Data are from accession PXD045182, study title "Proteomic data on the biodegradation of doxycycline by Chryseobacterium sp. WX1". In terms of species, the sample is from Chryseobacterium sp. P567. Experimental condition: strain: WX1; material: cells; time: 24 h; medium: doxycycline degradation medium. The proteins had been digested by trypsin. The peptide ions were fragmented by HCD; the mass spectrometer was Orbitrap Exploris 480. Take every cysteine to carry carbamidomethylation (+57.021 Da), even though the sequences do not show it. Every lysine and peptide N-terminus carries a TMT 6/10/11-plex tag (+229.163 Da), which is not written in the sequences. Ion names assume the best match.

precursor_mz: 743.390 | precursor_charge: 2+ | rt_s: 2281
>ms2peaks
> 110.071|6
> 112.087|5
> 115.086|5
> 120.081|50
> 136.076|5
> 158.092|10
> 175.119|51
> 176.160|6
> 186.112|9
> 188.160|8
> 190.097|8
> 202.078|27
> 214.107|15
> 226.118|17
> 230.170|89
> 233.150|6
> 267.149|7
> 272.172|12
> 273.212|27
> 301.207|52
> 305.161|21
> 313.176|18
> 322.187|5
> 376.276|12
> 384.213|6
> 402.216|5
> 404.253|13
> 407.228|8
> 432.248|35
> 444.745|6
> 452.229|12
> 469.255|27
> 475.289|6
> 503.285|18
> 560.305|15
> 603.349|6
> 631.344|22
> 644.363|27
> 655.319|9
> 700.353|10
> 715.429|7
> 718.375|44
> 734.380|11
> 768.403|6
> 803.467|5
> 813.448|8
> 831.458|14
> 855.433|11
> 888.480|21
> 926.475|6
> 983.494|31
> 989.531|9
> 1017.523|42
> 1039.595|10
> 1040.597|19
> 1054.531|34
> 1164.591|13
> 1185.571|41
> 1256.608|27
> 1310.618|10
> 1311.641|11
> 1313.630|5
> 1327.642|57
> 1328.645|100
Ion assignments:
m/z 112.09: immonium R-NH3
m/z 120.08: immonium F
m/z 158.09: y1-NH3
m/z 175.12: y1
m/z 230.17: whole tag
m/z 273.21: a1
m/z 301.21: b1
m/z 305.16: y2-NH3
m/z 322.19: y2
m/z 404.25: a2
m/z 432.25: b2
m/z 452.23: y3-NH3
m/z 469.26: y3
m/z 475.29: a3
m/z 503.29: b3
m/z 560.31: b4
m/z 603.35: a5
m/z 631.34: b5
m/z 655.32: y5
m/z 718.38: b6
m/z 734.38: precursor-H2O²⁺
m/z 768.40: y6
m/z 803.47: a7
m/z 813.45: b7-H2O
m/z 831.46: b7
m/z 855.43: y7
m/z 888.48: b8
m/z 926.48: y8
m/z 983.49: y9
m/z 989.53: a9
m/z 1017.52: b9
m/z 1054.53: y10
m/z 1164.59: b10
m/z 1185.57: y11
Ranked matches:
1. AMAGASIGEFFR	0.99
Explained intensity: 62%
Bonds covered: 11 of 11
Protein: ATP synthase subunit alpha (atpA, A0A411DI82)
Measured neutral mass: 1484.765 Da
Specificity: one end was not made by the enzyme